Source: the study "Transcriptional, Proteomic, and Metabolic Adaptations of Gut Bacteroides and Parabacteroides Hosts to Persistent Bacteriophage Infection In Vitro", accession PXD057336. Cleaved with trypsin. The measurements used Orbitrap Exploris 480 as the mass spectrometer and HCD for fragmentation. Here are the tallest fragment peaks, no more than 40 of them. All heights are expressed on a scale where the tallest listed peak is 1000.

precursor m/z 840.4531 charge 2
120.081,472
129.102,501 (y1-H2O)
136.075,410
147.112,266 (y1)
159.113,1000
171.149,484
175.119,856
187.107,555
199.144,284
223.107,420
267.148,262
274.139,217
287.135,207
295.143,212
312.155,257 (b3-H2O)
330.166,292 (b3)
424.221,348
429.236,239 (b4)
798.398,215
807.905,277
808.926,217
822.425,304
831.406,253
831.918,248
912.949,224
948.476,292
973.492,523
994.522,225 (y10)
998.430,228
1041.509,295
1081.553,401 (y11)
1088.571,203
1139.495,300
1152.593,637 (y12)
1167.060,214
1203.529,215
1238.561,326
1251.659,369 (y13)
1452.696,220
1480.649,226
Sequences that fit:
1. LSEVVASTM(+15.99)VGGATLTK | 0.90
Modified residues: oxidation on M9
Share of listed intensity explained: 23%
From protein: Malate dehydrogenase (mdh, A0A412NWD7)
Protein positions: 204-220
Neutral mass: 1678.892 Da
Order not fixed by the main ion series: L1-E3, T8-T16
Likely also present: SVSYDAATGTLTIVDSNDKSVSC(+57.02)K, charge 3, m/z 840.07; its peaks: b2 187.107, b3 274.139, y10 1139.495, y11 1238.561, y13 1452.696